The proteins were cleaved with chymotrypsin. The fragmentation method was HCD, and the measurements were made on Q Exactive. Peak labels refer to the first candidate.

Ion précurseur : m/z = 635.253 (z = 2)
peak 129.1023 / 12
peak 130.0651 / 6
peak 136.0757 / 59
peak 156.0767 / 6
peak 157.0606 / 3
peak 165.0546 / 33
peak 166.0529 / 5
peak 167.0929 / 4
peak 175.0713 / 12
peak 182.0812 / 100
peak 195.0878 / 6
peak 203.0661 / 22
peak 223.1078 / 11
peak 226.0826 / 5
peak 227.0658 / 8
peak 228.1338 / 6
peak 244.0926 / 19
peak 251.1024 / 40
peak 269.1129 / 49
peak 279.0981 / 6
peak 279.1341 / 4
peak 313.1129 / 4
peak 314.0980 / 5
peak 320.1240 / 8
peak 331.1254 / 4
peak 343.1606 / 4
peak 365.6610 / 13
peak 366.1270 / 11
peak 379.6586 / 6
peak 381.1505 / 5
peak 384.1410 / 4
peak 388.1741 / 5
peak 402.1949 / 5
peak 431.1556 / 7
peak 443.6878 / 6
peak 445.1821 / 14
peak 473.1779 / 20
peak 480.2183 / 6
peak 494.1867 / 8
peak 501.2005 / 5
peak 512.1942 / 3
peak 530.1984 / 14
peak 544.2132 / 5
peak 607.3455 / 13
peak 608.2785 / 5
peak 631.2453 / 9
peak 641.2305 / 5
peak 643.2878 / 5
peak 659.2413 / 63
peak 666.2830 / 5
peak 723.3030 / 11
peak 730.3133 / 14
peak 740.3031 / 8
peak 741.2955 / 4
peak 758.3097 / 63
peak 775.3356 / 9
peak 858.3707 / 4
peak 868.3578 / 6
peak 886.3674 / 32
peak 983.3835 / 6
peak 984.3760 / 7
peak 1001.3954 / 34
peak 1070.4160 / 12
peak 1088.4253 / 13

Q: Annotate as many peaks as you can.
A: 182.0812 y1 +Y | 269.1129 y2 +S | 384.1410 y3 +D | 512.1942 y4 +Q | 740.3031 y6 +EV | 279.0981 b2 +DY | 473.1779 b4 +GH | 530.1984 b5 +G | 659.2413 b6 +E | 758.3097 b7 +V | 379.6586 b7++ | 886.3674 b8 +Q | 443.6878 b8++ | 1001.3954 b9 +D | 501.2005 b9++ | 1088.4253 b10 +S | 366.1270 y3-H2O | 494.1867 y4-H2O | 641.2305 b6-H2O | 868.3578 b8-H2O | 983.3835 b9-H2O | 984.3760 b9-NH3 | 1070.4160 b10-H2O | 251.1024 a2 | 445.1821 a4 | 631.2453 a6 | 730.3133 a7 | 858.3707 a8 | 167.0929 int GH-CO | 175.0713 int DS-CO | 195.0878 int GH | 203.0661 int DS | 228.1338 int VQ | 244.0926 int QD | 313.1129 int QDS-H2O | 331.1254 int QDS | 343.1606 int VQD | 381.1505 int GHGE | 136.0757 imm Y

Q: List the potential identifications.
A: DYGHGEVQDSY
Match confidence: very strong
Could also be: n/a